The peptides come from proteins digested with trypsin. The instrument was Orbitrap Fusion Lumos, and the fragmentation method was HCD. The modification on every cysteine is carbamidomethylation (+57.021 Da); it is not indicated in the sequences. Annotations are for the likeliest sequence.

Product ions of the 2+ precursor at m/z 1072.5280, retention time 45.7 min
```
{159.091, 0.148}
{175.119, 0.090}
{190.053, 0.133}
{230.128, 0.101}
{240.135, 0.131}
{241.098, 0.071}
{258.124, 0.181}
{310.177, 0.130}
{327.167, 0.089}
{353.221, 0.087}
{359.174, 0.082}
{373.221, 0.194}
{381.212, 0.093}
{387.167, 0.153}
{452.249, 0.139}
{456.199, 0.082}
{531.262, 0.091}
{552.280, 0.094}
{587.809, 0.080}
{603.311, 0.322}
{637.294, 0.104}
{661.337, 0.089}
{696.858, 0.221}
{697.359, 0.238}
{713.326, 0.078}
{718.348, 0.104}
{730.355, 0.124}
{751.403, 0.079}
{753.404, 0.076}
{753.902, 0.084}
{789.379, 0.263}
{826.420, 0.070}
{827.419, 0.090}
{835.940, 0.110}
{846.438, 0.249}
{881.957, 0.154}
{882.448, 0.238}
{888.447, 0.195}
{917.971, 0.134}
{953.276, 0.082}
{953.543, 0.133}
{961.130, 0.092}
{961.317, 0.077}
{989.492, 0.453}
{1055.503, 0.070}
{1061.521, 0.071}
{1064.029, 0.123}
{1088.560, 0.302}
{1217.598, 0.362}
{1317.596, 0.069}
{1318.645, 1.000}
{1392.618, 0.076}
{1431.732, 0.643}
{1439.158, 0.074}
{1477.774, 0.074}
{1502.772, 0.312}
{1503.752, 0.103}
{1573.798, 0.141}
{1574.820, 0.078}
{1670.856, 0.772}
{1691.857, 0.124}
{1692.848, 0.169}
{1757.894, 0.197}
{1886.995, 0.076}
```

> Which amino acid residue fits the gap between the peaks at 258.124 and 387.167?
The gap equals 129.043 and corresponds to glutamate (E), which has a residue mass of 129.043.

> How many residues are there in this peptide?
20 residues.

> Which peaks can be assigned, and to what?
175.119 = y_1 +R, 373.221 = y_3 +PT, 603.311 = y_5 +TE, 718.348 = y_6 +D, 789.379 = y_7 +A, 888.447 = y_8 +V, 989.492 = y_9 +T, 1088.560 = y_10 +V, 1217.598 = y_11 +E, 1318.645 = y_12 +T, 1431.732 = y_13 +L, 1502.772 = y_14 +A, 1573.798 = y_15 +A, 1670.856 = y_16 +P, 835.940 = y_16 2+, 1757.894 = y_17 +S, 258.124 = b_2 +WA, 387.167 = b_3 +E, 713.326 = b_7, 826.420 = b_8 +L, 827.419 = y_16-NH3 2+, 230.128 = a_2, 359.174 = a_3, 1064.029 = parent-NH3 2+, 240.135 = int(PAA), 327.167 = int(SPAA), 353.221 = int(PAAL), 159.091 = Imm-W

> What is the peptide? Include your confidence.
{"WAESPAALTEVTVADTEPTR": "99%"}